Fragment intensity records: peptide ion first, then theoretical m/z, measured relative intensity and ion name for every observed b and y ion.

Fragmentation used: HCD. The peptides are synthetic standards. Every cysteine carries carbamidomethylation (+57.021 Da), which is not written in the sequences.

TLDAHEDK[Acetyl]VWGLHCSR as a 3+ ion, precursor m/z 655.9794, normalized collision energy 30
175.119(7) "y1"
215.139(24) "b2"
262.151(4) "y2"
280.124(29) "y4++"
330.166(24) "b3"
336.666(14) "y5++"
365.177(22) "y6++"
422.182(24) "y3"
458.216(51) "y7++"
476.722(20) "b8++"
538.262(8) "b5"
559.241(60) "y4"
592.803(5) "y9++"
647.807(7) "b11++"
650.317(18) "y10++"
672.325(20) "y5"
714.838(23) "y11++"
729.346(100) "y6"
782.332(7) "b7"
783.368(50) "y12++"
818.886(22) "y13++"
876.400(83) "y14++"
915.425(72) "y7"
952.437(43) "b8"
1014.494(15) "y8"
1051.505(46) "b9"
1294.606(4) "b11"

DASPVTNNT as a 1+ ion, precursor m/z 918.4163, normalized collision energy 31
234.108(26) "y2"
371.156(35) "b4"
449.199(44) "y4"
470.225(32) "b5"
645.320(100) "y6"
732.352(22) "y7"

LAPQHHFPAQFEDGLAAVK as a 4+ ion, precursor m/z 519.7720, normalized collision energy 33
147.113(37) "y1"
159.113(2) "y3++"
185.128(29) "b2"
194.631(2) "y4++"
246.181(30) "y2"
251.173(2) "y5++"
310.164(7) "b8+++"
317.218(31) "y3"
388.255(81) "y4"
416.217(25) "b7++"
464.743(11) "b8++"
475.253(2) "y9++"
500.262(45) "b9++"
501.340(14) "y5"
556.283(2) "y15+++"
558.361(53) "y6"
564.291(93) "b10++"
637.825(17) "b11++"
673.388(100) "y7"
684.358(10) "b6"
702.346(3) "b12++"
802.430(20) "y8"
831.426(29) "b7"
949.499(12) "y9"
999.516(11) "b9"
1127.574(3) "b10"

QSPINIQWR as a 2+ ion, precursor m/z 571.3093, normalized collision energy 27
175.119(9) "y1"
216.098(23) "b2"
361.198(16) "y2"
463.764(100) "y7++"
489.257(38) "y3"
507.280(7) "y8++"
602.341(23) "y4"
716.384(57) "y5"
829.468(11) "y6"
926.521(89) "y7"
1013.553(4) "y8"

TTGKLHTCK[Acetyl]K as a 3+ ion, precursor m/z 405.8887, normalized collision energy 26
147.113(3) "y1"
203.103(11) "b2"
289.652(2) "y4++"
317.218(4) "y2"
358.181(2) "y5++"
477.249(5) "y3"
478.771(3) "y7++"
507.282(100) "y8++"
557.805(58) "y9++"
578.297(16) "y4"
715.356(12) "y5"
828.440(10) "y6"

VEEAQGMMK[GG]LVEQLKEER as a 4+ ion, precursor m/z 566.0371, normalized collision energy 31
175.119(8) "y1"
229.118(50) "b2"
281.153(1) "y4++"
304.162(15) "y2"
337.695(3) "y5++"
358.161(6) "b3"
401.725(5) "y6++"
429.198(3) "b4"
433.204(12) "y3"
462.596(7) "y10+++"
466.246(15) "y7++"
506.277(17) "y11+++"
515.780(24) "y8++"
549.957(6) "y12+++"
561.299(16) "y4"
568.964(13) "y13+++"
572.322(42) "y9++"
611.650(10) "y14+++"
614.278(6) "b6"
635.329(25) "y15+++"
653.329(4) "b16+++"
674.383(11) "y5"
678.343(18) "y16+++"
693.391(39) "y10++"
696.343(4) "b17+++"
721.358(14) "y17+++"
745.319(3) "b7"
758.911(50) "y11++"
802.442(10) "y6"
824.431(23) "y12++"
852.942(100) "y13++"
916.971(17) "y14++"
931.484(19) "y7"
952.490(15) "y15++"
1017.011(1) "y16++"
1030.553(11) "y8"
1143.637(7) "y9"
1385.775(1) "y10"

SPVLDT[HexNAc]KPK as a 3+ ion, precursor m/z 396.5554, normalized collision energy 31
147.113(15) "y1"
185.092(100) "b2"
244.166(82) "y2"
284.160(76) "b3"
372.261(12) "y3"
397.245(15) "b4"
512.271(13) "b5"

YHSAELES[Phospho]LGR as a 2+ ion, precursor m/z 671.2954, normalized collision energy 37
175.119(32) "y1"
232.140(4) "y2"
301.130(100) "b2"
345.224(9) "y3"
388.162(15) "b3"
442.200(10) "y7++"

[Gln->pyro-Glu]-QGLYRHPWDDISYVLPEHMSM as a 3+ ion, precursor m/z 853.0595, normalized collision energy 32
150.058(2) "y1"
237.090(3) "y2"
366.146(1) "y6++"
368.131(2) "y3"
369.688(2) "b6++"
418.214(2) "b7++"
422.688(1) "y7++"
505.190(17) "y4"
511.254(7) "b8++"
568.767(21) "b9++"
601.309(15) "b5"
626.281(100) "b10++"
634.232(2) "y5"
682.823(18) "b11++"
726.339(29) "b12++"
731.285(39) "y6"
738.368(40) "b6"
807.870(15) "b13++"
835.421(2) "b7"
844.369(17) "y7"
857.405(17) "b14++"
913.947(6) "b15++"
943.438(4) "y8"
1021.500(2) "b8"
1026.994(3) "b17++"
1106.501(3) "y9"
1136.527(3) "b9"
1193.533(7) "y10"
1251.554(8) "b10"
1364.638(2) "b11"
1421.644(1) "y12"
1451.670(2) "b12"
1614.734(2) "b13"

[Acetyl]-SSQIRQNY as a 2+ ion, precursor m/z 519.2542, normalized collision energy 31
182.081(42) "y1"
345.140(17) "b3"
454.733(20) "y7++"
458.225(14) "b4"
580.284(91) "y4"
614.326(29) "b5"
693.368(100) "y5"
742.384(17) "b6"
821.426(29) "y6"
856.427(35) "b7"
908.458(16) "y7"

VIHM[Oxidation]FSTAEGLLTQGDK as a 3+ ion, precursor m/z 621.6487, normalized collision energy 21
147.113(3) "y1"
262.140(2) "y2"
274.637(2) "y5++"
319.161(18) "y3"
331.179(12) "y6++"
350.219(2) "b3"
366.181(2) "b6++"
387.721(8) "y7++"
416.232(13) "y8++"
416.705(4) "b7++"
447.220(18) "y4"
452.223(14) "b8++"
480.753(9) "y9++"
516.272(6) "y10++"
516.745(25) "b9++"
545.255(52) "b10++"
548.267(95) "y5"
566.796(2) "y11++"
601.797(40) "b11++"
610.312(11) "y12++"
644.323(13) "b5"
658.339(16) "b12++"
661.352(100) "y6"
708.863(8) "b13++"
731.354(5) "b6"
772.893(2) "b14++"
774.436(19) "y7"
801.403(2) "b15++"
825.893(2) "y15++"
831.457(67) "y8"
858.917(2) "b16++"
903.439(17) "b8"
960.500(23) "y9"
1031.537(5) "y10"
1032.482(14) "b9"
1089.503(31) "b10"
1132.584(2) "y11"
1202.587(12) "b11"
1315.672(1) "b12"